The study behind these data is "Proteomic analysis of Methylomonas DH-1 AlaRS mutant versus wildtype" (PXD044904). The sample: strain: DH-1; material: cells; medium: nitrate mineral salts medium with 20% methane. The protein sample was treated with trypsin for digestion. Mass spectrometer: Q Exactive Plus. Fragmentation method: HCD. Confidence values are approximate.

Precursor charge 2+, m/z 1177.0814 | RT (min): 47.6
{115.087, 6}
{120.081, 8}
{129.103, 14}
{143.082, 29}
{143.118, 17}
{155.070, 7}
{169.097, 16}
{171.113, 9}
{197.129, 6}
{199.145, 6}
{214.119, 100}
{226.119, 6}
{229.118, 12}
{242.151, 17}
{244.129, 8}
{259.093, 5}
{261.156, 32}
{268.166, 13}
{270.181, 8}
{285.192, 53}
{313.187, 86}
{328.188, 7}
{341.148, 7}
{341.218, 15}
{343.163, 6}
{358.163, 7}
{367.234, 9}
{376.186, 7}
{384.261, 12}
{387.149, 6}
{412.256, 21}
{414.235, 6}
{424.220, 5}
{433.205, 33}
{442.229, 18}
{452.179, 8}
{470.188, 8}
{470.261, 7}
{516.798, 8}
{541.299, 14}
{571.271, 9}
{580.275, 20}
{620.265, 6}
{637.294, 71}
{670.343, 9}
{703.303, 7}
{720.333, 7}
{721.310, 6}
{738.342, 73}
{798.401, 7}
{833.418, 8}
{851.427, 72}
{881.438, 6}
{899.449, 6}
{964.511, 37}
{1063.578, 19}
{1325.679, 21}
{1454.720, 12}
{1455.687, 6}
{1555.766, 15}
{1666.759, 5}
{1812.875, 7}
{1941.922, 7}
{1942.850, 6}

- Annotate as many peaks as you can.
  261.156,y2
376.186,y3
433.205,y4
580.275,y5
637.294,y6
738.342,y7
851.427,y8
964.511,y9
1063.578,y10
1325.679,y12
1454.720,y13
1555.766,y14
1812.875,y16
1941.922,y17
143.082,b2
214.119,b3
313.187,b4
412.256,b5
541.299,b6
670.343,b7
798.401,b8
899.449,b9
129.103,y1-H2O
244.129,y2-NH3
620.265,y6-NH3
720.333,y7-H2O
721.310,y7-NH3
833.418,y8-H2O
881.438,b9-H2O
115.087,a2
285.192,a4
384.261,a5
143.118,int AV-CO
171.113,int AV
199.145,int VV
229.118,int VE
242.151,int AAV
259.093,int EE
270.181,int AVV
328.188,int VVE
341.218,int AAVV
358.163,int VEE
387.149,int EEQ
120.081,imm. F

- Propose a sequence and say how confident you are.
  AAAVVEEQTEFDVILTGFGDNK, 99%